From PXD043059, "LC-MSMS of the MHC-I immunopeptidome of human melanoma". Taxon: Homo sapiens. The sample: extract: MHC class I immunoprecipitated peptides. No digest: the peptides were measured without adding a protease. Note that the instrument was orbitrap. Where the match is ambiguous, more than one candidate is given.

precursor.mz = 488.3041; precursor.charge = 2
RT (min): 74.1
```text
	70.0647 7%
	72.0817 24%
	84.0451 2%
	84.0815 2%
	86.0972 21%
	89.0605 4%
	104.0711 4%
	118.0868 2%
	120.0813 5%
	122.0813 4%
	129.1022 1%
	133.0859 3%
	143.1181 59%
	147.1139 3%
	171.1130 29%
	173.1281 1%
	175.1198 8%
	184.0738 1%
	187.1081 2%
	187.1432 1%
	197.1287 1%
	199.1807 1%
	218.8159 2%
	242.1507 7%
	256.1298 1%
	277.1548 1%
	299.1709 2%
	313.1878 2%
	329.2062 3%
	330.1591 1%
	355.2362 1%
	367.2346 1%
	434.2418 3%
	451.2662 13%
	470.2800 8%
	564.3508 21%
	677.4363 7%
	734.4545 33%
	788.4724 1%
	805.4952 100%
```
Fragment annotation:
y1 +R: 175.12
y3 +YL: 451.27
y4 +I: 564.35
y5 +L: 677.44
y6 +G: 734.45
y7 +A: 805.50
b2 +AV: 171.11
b3 +A: 242.15
b4 +G: 299.17
y3-NH3: 434.24
y7-NH3: 788.47
a2: 143.12
internal-IY: 277.15
internal-AGLI: 355.24
imm. V: 72.08
imm. L/I: 86.10
Proposed peptide: AVAGLIYLR, probability 0.99
Modifications: none | Calculated mass: 974.5913 Da | Precursor mass error: +2.4 ppm | Intensity explained: 84% | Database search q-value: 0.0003 | Protein: Cystine/glutamate transporter (SLC7A11, Q9UPY5) | Residues: 403-411 | Protein's organism: Homo sapiens | Precursor neutral mass: 974.594 Da | Stretches of unproven order: A1-V2, Y7-L8